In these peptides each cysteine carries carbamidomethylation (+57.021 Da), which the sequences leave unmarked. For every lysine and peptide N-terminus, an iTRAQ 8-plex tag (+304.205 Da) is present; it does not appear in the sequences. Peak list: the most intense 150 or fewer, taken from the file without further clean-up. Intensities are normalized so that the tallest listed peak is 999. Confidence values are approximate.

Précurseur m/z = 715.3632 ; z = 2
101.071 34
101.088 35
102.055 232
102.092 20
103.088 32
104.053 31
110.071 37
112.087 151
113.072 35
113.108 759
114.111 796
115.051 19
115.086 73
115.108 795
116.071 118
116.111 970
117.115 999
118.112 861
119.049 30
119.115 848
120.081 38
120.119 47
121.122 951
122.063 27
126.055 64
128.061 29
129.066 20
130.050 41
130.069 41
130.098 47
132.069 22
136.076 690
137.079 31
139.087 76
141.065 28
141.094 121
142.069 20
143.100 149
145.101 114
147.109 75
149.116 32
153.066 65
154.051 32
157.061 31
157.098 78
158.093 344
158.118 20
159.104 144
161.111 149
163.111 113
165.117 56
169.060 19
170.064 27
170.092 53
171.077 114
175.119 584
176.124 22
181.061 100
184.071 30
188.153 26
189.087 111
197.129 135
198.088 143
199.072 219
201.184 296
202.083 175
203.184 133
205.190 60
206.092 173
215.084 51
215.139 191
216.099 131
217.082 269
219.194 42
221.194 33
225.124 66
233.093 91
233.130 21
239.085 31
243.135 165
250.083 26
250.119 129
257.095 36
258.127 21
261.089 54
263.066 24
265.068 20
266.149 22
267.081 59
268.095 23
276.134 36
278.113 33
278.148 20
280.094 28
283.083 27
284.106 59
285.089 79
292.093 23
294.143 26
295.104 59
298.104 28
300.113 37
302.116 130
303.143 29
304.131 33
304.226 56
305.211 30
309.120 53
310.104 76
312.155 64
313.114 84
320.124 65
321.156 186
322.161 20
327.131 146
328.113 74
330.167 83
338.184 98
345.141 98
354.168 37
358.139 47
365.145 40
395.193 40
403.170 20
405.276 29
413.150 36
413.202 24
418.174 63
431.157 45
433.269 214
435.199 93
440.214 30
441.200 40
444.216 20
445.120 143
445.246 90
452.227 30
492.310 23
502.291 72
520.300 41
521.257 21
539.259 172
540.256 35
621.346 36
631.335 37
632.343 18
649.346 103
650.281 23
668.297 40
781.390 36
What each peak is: {"175.119": "y_1", "338.184": "y_2", "452.227": "y_3", "539.259": "y_4", "668.297": "y_5", "781.390": "y_6", "433.269": "b_1", "520.300": "b_2", "649.346": "b_3", "158.093": "y_1-NH3", "321.156": "y_2-NH3", "435.199": "y_3-NH3", "650.281": "y_5-H2O", "502.291": "b_2-H2O", "631.335": "b_3-H2O", "405.276": "a_1", "492.310": "a_2", "621.346": "a_3", "312.155": "int(SEL-H2O)", "330.167": "int(SEL)", "365.145": "int(SNY)", "444.216": "int(LESN)", "101.071": "imm(Q)", "102.055": "imm(E)", "112.087": "imm(R-NH3)", "136.076": "imm(Y)", "305.211": "tag ion", "113.108": "tag reporter", "114.111": "tag reporter", "115.108": "tag reporter", "116.111": "tag reporter", "117.115": "tag reporter", "118.112": "tag reporter", "119.115": "tag reporter", "120.119": "tag reporter", "121.122": "tag reporter", "137.079": "imm(Y) iso1", "176.124": "y_1 iso1", "322.161": "y_2-NH3 iso1", "540.256": "y_4 iso1", "632.343": "b_3-H2O iso1"}
Interpretation: QSELESNYR (secure, 99%)
Modifications: only the fixed ones
Elemental formula: C53[13C]7H96N17[15N]O22
Calculated monoisotopic mass: 1428.7152 Da
Error: -2.3 ppm
Backbone bonds with an ion: 8 of 8
Precursor neutral mass: 1428.712 Da
Residues whose order the peaks leave open: none

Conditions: Taxonomy: Rattus rattus. Protease used: trypsin. The fragmentation method was HCD, and the measurements were made on LTQ Orbitrap Velos.